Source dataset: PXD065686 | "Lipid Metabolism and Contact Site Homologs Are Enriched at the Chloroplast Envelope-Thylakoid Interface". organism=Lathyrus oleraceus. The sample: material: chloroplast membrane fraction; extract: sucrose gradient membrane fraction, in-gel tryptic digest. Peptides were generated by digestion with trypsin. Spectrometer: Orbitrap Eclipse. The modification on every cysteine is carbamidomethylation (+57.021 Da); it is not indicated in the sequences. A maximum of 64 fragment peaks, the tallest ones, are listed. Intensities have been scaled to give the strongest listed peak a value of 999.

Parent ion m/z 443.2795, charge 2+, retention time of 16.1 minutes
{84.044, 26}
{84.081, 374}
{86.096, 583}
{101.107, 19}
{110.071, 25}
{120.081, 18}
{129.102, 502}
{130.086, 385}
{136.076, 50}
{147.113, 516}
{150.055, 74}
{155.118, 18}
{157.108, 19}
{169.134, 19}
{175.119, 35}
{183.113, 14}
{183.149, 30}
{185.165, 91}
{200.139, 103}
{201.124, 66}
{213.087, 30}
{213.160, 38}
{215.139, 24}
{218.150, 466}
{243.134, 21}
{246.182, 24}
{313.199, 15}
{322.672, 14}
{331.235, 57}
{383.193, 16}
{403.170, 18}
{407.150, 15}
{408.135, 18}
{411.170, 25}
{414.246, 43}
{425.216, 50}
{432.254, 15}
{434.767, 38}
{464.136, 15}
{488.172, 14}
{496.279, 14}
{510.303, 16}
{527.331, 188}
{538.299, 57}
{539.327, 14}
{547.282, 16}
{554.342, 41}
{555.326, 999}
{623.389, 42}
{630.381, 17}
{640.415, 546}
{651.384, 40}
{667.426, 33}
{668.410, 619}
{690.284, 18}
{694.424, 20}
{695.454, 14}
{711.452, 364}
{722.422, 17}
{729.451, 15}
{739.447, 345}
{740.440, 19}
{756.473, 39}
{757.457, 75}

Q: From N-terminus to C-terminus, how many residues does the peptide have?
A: Length: 8 residues.

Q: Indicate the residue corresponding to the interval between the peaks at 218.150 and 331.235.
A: The step is 113.085; leucine or isoleucine (L/I) has residue mass 113.084 and matches it.

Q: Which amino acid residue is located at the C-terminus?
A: Lysine (K)

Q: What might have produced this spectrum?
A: RVGEIIAK (prob. 0.99)

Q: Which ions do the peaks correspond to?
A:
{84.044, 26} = imm. E-H2O
{84.081, 374} = imm. K-NH3
{86.096, 583} = imm. L/I
{101.107, 19} = imm. K
{110.071, 25} = unassigned
{120.081, 18} = unassigned
{129.102, 502} = y1-H2O
{130.086, 385} = y1-NH3
{136.076, 50} = unassigned
{147.113, 516} = y1
{150.055, 74} = unassigned
{155.118, 18} = unassigned
{157.108, 19} = unassigned
{169.134, 19} = unassigned
{175.119, 35} = unassigned
{183.113, 14} = unassigned
{183.149, 30} = unassigned
{185.165, 91} = unassigned
{200.139, 103} = y2-H2O
{201.124, 66} = y2-NH3
{213.087, 30} = unassigned
{213.160, 38} = unassigned
{215.139, 24} = int(EI-CO)
{218.150, 466} = y2
{243.134, 21} = int(EI)
{246.182, 24} = unassigned
{313.199, 15} = b3
{322.672, 14} = unassigned
{331.235, 57} = y3
{383.193, 16} = unassigned
{403.170, 18} = unassigned
{407.150, 15} = unassigned
{408.135, 18} = unassigned
{411.170, 25} = unassigned
{414.246, 43} = unassigned
{425.216, 50} = b4-NH3
{432.254, 15} = unassigned
{434.767, 38} = prec-NH3²⁺
{464.136, 15} = unassigned
{488.172, 14} = unassigned
{496.279, 14} = unassigned
{510.303, 16} = unassigned
{527.331, 188} = a5
{538.299, 57} = b5-NH3
{539.327, 14} = unassigned
{547.282, 16} = unassigned
{554.342, 41} = unassigned
{555.326, 999} = b5
{623.389, 42} = unassigned
{630.381, 17} = y6
{640.415, 546} = a6
{651.384, 40} = b6-NH3
{667.426, 33} = unassigned
{668.410, 619} = b6
{690.284, 18} = unassigned
{694.424, 20} = unassigned
{695.454, 14} = unassigned
{711.452, 364} = a7
{722.422, 17} = b7-NH3
{729.451, 15} = y7
{739.447, 345} = b7
{740.440, 19} = unassigned
{756.473, 39} = unassigned
{757.457, 75} = unassigned

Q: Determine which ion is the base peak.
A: You are looking at b5 at m/z 555.326, which corresponds to the first 5 residues (RVGEI), charge 1+.